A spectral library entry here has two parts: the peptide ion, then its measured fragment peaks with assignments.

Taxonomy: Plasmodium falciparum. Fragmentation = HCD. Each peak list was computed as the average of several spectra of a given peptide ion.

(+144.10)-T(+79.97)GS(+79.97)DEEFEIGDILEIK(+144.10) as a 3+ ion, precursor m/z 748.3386
184.074 999, 291.216 780 y1, 404.301 617 y2, 646.428 509 y4
277.119 491, 136.075 474, 175.107 387, 533.344 379 y3
923.255 289 b6, 931.559 262 y7, 286.133 258, 188.150 254
249.123 230, 102.054 218 immonium E, 515.330 211 y3-H2O, 215.138 207
1199.365 192 b8, 243.133 189, 159.091 187, 173.524 183
825.274 180 b6-H3PO4, 826.299 157, 939.393 156, 152.056 135
166.085 133, 104.106 131, 210.024 126, 244.092 126
201.123 125, 110.071 122, 136.061 122, 728.328 118
696.234 117 b5-H3PO4, 841.412 115, 759.506 111 y5, 173.515 111
212.102 111, 1101.385 109 b8-H3PO4, 197.128 108, 129.102 107
1070.323 104 b7, 727.296 102, 794.211 99 b5, 183.148 97
185.092 95, 226.081 94, 228.133 93, 1003.413 90
145.108 89 intact tag, 452.169 88 b3-H3PO4, 229.118 86, 132.101 84
199.180 81, 229.154 79, 225.123 76, 384.236 74
272.124 73, 223.144 72, 216.097 71, 175.117 71
206.161 71, 171.112 70, 289.149 65, 104.052 62
186.087 59, 499.259 59, 227.103 52, 141.066 46
133.060 46, 167.081 32
Conf.: very strong, 99%

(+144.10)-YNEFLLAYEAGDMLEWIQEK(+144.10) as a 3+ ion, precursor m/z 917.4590
811.412 999 b5, 698.328 741 b4, 136.076 727 immonium Y, 291.215 658 y1
924.497 561 b6, 995.533 536 b7, 661.402 423 y4, 531.290 408 y3-NH3
551.259 391 b3, 548.317 390 y3, 847.481 377 y5, 420.258 354 y2
816.459 296, 976.523 269 y6, 159.092 243 immonium W, 293.113 206 YE internal
530.307 183 y3-H2O, 498.270 179, 402.247 163 y2-H2O, 462.752 148
670.333 135 a4, 207.113 125 AY-CO internal, 184.073 123, 1089.607 117 y7
364.151 117 AYE internal, 173.519 116, 145.108 112 intact tag, 235.108 107 AY internal
243.134 103 LE internal, 244.093 102 NE internal, 175.108 101, 479.295 92
215.139 90 LE-CO internal, 536.200 86, 592.380 86, 132.081 82
265.119 81 YE-CO internal, 373.135 80 EAGD internal, 169.097 79, 272.176 77
325.188 76, 110.071 75, 406.209 75, 355.125 75
201.124 74, 378.246 71, 809.407 71, 129.102 69
217.137 67 ML-CO internal, 422.217 66 b2, 229.118 65, 783.418 64 a5
183.113 64, 523.265 63 a3, 308.173 62 b1, 404.298 61
1158.596 61 b8, 212.103 60, 501.317 59, 958.513 58 y6-H2O
258.109 56 QE internal, 254.150 55, 130.065 54, 242.150 54 IQ internal
607.237 53, 201.087 53 EA internal, 298.140 51, 288.136 49 EW-CO internal
429.213 49 LEW internal, 696.324 48, 1392.696 48 y10, 129.066 47 AG internal
304.097 47 GDM internal, 579.802 47, 211.144 47, 316.129 47 EW internal
175.119 46, 173.092 46 EA-CO internal, 309.120 46, 213.160 45
197.129 45, 270.145 45, 228.182 45, 245.132 45 ML internal
896.503 42 a6, 213.087 42, 211.009 42, 229.155 41
1287.641 41 b9, 187.108 41, 374.175 41 MLE internal, 167.081 40
512.296 39, 923.499 38, 185.092 36, 183.077 36 EA-H2O internal
228.135 36, 830.456 34 y5-NH3, 261.160 34 FL internal, 529.285 34
Conf.: very strong, 99%

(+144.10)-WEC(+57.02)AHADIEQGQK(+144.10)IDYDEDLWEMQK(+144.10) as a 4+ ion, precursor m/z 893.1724
507.715 999 b7(2+), 550.314 592 y3, 291.215 499 y1, 679.357 463 y4
159.092 406 immonium W, 402.246 358 y2-NH3, 400.685 303, 691.297 273 b4
110.071 253 immonium H, 414.682 244 b5(2+), 865.443 213 y5, 145.109 201 intact tag
132.081 179, 661.347 177 y4-H2O, 130.065 173, 620.263 169 b3
419.274 167 y2, 628.778 154 b9(2+), 600.290 150, 401.263 143 y2-H2O
550.260 111, 529.253 85, 828.358 85 b5, 564.257 85 b8(2+)
450.201 78 b6(2+), 170.060 75, 1014.422 75 b7, 460.231 75 b2
864.724 68 b19(3+), 331.188 67 b1, 800.363 61 a5, 921.447 60 b13(2+)
136.076 59 immonium Y, 978.513 57 y6, 228.182 57, 690.670 55 b15(3+)
614.633 53 b13(3+), 686.396 50, 1035.503 48 b15(2+), 507.213 44 IDYD internal
1093.543 44 y7, 943.496 42, 324.130 40 HAD internal, 458.284 38 GQK(+144.10) internal
663.299 38 a4, 870.320 37, 899.392 37 b6, 1023.477 35
515.277 33, 201.123 33, 299.103 32, 828.468 32
245.077 31 DE internal, 506.713 31, 977.989 31 b14(2+), 209.103 31 AH internal
405.258 31, 859.384 30, 592.266 30 a3, 129.102 29
216.102 29, 301.198 28, 501.316 27 K(+144.10)ID internal, 783.368 27 b17(3+)
571.370 26 GQK(+144.10)I internal, 814.457 26, 167.081 26, 404.298 26
637.293 24, 555.199 24, 181.108 23 AH-CO internal, 684.247 23
246.193 22, 569.316 22, 175.119 21, 306.120 20
614.781 20, 721.321 19 b11(2+), 271.108 19, 684.997 19
549.313 18, 129.066 17, 858.716 17, 187.086 14
127.086 14
Conf.: very strong, 99%

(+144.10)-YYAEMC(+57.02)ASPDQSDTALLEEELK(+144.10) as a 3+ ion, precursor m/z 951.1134
584.352 999, 697.437 890, 291.215 885 y1, 602.362 648
671.316 623 b4, 404.299 546 y2, 497.320 500, 909.452 412
384.236 320, 747.391 307, 563.327 290, 145.108 255 intact tag
542.274 237 b3, 904.509 235 y6, 515.331 233 y3-H2O, 662.383 229 y4
651.328 224, 791.424 221 y5, 392.263 197, 274.187 189 y1-NH3
487.334 187, 374.252 181, 136.076 179 immonium Y, 402.245 177
665.411 176, 822.420 176, 715.450 172, 533.341 162 y3
551.366 152, 374.198 147, 802.358 140 b5, 110.071 135
130.064 135, 765.374 133, 333.225 129, 213.086 118
506.306 114, 244.177 110, 1017.589 106 y7, 828.473 104
167.081 100, 543.203 93 PDQSD internal, 891.444 90, 1022.536 87
962.387 86 b6, 315.215 86, 644.372 86 y4-H2O, 545.316 86
679.425 85, 871.375 84, 695.433 80, 181.060 80
388.268 77, 341.145 76 PDQ internal, 242.092 75, 183.112 74
141.065 73, 175.118 72, 195.076 71, 199.070 71
483.270 71, 540.362 71, 181.097 70, 129.102 70
669.443 69, 132.080 68, 227.102 67, 199.107 66
427.193 66, 180.076 65, 749.355 65, 662.327 63
582.350 63, 773.419 61 y5-H2O, 942.408 60, 471.236 60 b2
155.044 59, 600.359 59, 157.076 58, 129.065 57
171.076 56, 419.225 56, 907.447 56, 127.086 56
800.472 55, 675.270 54, 246.194 54, 687.450 54
133.042 54 immonium C(cam), 566.341 53, 428.177 53 SPDQ internal, 643.324 53 a4
169.133 53, 1743.028 53, 230.199 51, 1033.428 51 b7
212.103 51, 153.065 50, 410.165 50, 804.410 50
Conf.: very strong, 99%